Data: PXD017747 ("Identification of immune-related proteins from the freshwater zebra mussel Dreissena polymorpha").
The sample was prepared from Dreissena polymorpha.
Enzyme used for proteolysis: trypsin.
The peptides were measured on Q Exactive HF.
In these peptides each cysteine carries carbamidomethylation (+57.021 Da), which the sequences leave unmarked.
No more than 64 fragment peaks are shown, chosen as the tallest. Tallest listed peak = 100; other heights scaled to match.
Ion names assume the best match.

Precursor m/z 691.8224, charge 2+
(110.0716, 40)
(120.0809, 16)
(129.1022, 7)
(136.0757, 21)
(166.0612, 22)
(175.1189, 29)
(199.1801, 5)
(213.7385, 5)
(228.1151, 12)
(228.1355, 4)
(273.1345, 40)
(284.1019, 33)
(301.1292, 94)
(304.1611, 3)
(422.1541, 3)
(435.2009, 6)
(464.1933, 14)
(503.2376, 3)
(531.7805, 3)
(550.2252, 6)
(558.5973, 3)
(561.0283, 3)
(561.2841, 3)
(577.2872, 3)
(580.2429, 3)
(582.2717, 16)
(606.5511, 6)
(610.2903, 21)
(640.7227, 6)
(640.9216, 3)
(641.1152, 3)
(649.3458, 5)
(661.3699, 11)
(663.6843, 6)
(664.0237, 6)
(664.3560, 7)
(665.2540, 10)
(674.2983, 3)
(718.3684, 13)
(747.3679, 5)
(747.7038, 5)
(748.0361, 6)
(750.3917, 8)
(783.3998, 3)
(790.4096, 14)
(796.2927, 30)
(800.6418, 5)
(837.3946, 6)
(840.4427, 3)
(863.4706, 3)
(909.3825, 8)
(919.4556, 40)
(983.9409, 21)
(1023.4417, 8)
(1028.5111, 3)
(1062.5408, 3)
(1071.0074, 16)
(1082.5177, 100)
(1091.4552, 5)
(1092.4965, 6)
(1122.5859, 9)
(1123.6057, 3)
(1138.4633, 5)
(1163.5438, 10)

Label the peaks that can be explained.
175.1189 is y1 +R | 304.1611 is y2 +E | 661.3699 is y5 +MLL | 790.4096 is y6 +E | 919.4556 is y7 +E | 1082.5177 is y8 +Y | 610.2903 is y9 2+ +H | 301.1292 is b2 +YH | 464.1933 is b3 +Y | 273.1345 is a2 | 422.1541 is YEE internal | 110.0716 is immonium H | 136.0757 is immonium Y

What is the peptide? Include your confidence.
{"YHYEEMLLER": "high, 99%"}
Probable second peptide in the scan: GSTDNIMDDMER, 2+, precursor 692.28. Ions: 435.2009 is y3 | 550.2252 is y4 | 665.2540 is y5 | 796.2927 is y6 | 909.3825 is y7